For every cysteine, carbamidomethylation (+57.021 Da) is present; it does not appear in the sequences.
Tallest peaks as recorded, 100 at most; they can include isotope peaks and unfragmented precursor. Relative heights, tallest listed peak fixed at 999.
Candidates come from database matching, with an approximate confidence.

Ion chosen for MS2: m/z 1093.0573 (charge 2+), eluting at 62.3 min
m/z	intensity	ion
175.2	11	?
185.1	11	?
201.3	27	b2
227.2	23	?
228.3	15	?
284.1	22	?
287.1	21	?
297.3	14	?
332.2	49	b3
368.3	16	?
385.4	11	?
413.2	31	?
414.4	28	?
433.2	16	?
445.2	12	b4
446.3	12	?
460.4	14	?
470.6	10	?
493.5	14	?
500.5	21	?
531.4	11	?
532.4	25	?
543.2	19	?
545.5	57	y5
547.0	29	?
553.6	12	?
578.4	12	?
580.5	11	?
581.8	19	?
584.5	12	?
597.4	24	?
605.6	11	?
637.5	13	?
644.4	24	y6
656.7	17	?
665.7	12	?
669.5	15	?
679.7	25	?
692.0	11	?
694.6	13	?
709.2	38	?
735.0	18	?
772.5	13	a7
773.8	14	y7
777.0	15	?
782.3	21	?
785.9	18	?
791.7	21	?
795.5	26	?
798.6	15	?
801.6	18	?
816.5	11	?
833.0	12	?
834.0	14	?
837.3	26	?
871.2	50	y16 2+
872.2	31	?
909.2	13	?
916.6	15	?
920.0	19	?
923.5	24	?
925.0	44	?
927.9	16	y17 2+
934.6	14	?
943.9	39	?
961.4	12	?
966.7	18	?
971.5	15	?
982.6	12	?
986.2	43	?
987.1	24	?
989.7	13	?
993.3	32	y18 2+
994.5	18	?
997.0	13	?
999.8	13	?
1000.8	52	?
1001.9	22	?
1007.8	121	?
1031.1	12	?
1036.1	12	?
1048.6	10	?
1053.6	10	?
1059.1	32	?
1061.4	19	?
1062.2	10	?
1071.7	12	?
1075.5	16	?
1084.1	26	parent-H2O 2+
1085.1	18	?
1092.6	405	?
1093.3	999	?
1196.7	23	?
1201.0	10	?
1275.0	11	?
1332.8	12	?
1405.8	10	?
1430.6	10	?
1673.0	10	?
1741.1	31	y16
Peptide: TVMIPEENAKDIAEVPDSVK (confidence 90%)
Mods: none
Monoisotopic mass: 2184.0984 Da
Mass error: +0.8 ppm
Intensity explained: 10%
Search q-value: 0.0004
Measured neutral mass: 2184.100 Da
Order taken from the database: T1-V2, P5-A13, P16-K20

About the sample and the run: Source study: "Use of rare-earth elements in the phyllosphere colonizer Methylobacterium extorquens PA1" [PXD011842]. Organism: Methylorubrum extorquens PA1. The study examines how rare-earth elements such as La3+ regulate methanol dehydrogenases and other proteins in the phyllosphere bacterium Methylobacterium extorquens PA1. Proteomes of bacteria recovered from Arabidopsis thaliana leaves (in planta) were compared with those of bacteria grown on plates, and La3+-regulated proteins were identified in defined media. Sample conditions: strain: PA1; material: bacterial cells. Digestion enzyme: trypsin. These are HCD spectra acquired on Orbitrap Fusion. The fragment scans are low resolution (about ±0.5 m/z).